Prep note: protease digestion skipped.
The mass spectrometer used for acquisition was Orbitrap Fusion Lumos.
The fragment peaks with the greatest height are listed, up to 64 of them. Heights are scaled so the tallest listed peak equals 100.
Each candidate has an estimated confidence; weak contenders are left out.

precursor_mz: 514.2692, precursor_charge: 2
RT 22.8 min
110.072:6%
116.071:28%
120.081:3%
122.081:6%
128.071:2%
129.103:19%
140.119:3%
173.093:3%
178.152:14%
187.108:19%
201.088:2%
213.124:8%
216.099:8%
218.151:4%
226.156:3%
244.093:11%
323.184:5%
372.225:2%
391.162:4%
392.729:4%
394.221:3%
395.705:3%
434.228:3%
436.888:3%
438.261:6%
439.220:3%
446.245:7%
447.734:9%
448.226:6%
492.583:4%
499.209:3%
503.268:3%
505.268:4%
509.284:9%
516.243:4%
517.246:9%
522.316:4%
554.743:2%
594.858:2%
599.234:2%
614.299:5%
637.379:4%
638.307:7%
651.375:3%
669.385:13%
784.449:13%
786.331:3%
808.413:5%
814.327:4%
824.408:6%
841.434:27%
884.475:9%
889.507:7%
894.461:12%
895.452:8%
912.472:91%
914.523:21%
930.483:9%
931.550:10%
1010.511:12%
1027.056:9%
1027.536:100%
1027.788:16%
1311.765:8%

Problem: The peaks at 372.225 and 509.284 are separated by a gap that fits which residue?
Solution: The gap amounts to 137.059; the matching residue is histidine (H) at residue mass 137.059.

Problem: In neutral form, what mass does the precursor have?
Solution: It comes to 1026.524 Da, via (m/z − 1.00728) × 2.

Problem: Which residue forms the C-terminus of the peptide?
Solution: Proline (P).

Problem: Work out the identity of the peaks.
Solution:
- 1027.536: precursor
- 912.472: b8
- 116.071: y1
- 841.434: b7
- 187.108: y2
- 784.449: y7
- 894.461: b8-H2O
- 244.093: b2
- 509.284: y5
- 884.475: a8
- 447.734: b8-H2O^2
- 216.099: a2
- 895.452: b8-NH3
- 638.307: b5-H2O
- 448.226: b8-NH3^2
- 110.072: imm(H)
- 824.408: b7-NH3
- 323.184: internal KHG
- 392.729: y7^2
- 637.379: y6
- 391.162: b3
- 505.268: precursor-H2O^2
- 394.221: internal HGKA
- 120.081: imm(F)
- 372.225: y4

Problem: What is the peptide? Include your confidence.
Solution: NEFKHGKAP
Match probability: 0.99

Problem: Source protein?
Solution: Probable ATP-dependent RNA helicase DDX5 (DDX5, P17844), residues 385 to 393.